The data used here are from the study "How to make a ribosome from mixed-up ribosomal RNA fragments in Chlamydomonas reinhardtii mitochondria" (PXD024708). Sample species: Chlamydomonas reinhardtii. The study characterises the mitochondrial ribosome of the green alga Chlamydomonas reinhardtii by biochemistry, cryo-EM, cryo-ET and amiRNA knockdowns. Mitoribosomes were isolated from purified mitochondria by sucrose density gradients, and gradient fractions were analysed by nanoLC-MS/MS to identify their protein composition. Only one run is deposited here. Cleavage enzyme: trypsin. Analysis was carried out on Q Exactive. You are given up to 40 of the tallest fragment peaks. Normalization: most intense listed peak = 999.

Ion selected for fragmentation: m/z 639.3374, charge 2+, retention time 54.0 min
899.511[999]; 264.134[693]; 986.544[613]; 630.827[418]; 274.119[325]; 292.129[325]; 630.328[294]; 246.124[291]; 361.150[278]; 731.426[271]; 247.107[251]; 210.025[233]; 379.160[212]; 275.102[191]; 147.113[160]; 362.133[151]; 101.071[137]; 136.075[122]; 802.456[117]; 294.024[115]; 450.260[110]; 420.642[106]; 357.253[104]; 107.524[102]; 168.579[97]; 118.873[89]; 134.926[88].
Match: QYSPASMRPIK [0.99]
Mods: none
Elemental formula: C56H92N16O16S
Calculated mass: 1276.6598 Da
Error: +0.4 ppm
Bonds covered: 5 of 10
Source protein: Uncharacterized protein (CHLRE_07g338050v5, A8JCE9)
Residues: 356-366
Species: Chlamydomonas reinhardtii
Fragment annotation: 101.071 (a1), 136.075 (Y immonium), 147.113 (y1), 264.134 (a2), 274.119 (b2-H2O), 275.102 (b2-NH3), 292.129 (b2), 361.150 (b3-H2O), 362.133 (b3-NH3), 379.160 (b3), 450.260 (y8²⁺), 630.328 (p-H2O²⁺), 630.827 (p-NH3²⁺), 731.426 (y6), 802.456 (y7), 899.511 (y8), 986.544 (y9)